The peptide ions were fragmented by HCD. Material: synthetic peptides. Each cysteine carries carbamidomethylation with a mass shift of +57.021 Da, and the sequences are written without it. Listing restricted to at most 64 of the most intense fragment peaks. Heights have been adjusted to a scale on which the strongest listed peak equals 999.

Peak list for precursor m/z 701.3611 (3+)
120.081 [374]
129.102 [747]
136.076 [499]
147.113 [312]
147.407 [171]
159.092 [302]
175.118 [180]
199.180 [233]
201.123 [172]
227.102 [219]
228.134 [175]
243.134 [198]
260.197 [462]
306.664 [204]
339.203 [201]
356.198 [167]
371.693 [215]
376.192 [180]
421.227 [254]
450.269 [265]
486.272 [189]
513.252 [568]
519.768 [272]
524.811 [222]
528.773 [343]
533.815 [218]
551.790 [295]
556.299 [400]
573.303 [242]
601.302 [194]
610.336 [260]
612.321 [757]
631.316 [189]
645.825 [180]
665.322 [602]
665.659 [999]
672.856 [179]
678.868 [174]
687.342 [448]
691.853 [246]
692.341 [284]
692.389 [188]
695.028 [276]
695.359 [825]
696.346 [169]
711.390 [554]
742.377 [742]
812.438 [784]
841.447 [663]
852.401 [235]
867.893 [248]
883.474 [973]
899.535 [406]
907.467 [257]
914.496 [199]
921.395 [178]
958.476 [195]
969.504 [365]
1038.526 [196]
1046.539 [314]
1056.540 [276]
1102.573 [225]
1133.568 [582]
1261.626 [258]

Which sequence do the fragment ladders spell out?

With m/z 701.3611 and charge 3+, the precursor has a neutral mass of 2101.061 Da.

y series, C-terminal end first, starting from the mass of water plus a proton (19.018):
y1 175.118: +156.100 = R
y3 376.192: +201.074 = a gap that fits N + S (order open)
y4 513.252: +137.060 = H
y5 612.321: +99.069 = V
y6 711.390: +99.069 = V
y7 812.438: +101.048 = T
y8 883.474: +71.036 = A
y9 1046.539: +163.065 = Y
y10 1133.568: +87.029 = S
y11 1261.626: +128.058 = Q
Gap between the last y ion and the whole peptide (MH+): 840.44 = a gap, not read here

b series from the N-terminal end, starting value H+ (1.007):
b 556.299: +555.292 = a gap, not read here
b 742.377: +186.078 = W
b 841.447: +99.070 = V
b 969.504: +128.057 = Q
b 1056.540: +87.036 = S

So far the sequence reads [gap 555.292]WVQSYATVVH[gap 201.074]R, with masses in place of the unread parts.

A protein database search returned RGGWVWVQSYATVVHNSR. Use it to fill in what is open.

555.292 Da is RGGWV, whose residues add up to 555.292.
201.074 Da is NS, whose residues add up to 201.075.
Whole peptide: calculated 2101.061 Da, measured 2101.061.

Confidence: secure
Peak assignments: y8 at 883.474 | prec-H2O³⁺ at 695.359 | y7 at 812.438 | y5 at 612.321 | b6 at 742.377 | b7 at 841.447 | y10 at 1133.568 | y4 at 513.252 | y6 at 711.390 | imm Y at 136.076 | b12-H2O²⁺ at 687.342 | b5 at 556.299 | b8 at 969.504 | b9²⁺ at 528.773 | y9 at 1046.539 | imm W at 159.092 | b9 at 1056.540 | b9-H2O²⁺ at 519.768 | y11 at 1261.626 | y15-H2O²⁺ at 907.467 | b7²⁺ at 421.227 | b6²⁺ at 371.693 | y5²⁺ at 306.664 | b9-H2O at 1038.526 | b10-H2O²⁺ at 601.302 | y11²⁺ at 631.316 | y1 at 175.118 | y3 at 376.192 | b11²⁺ at 645.825 | internal VQ at 228.134 | internal TV at 201.123 | b12²⁺ at 696.346 | y6²⁺ at 356.198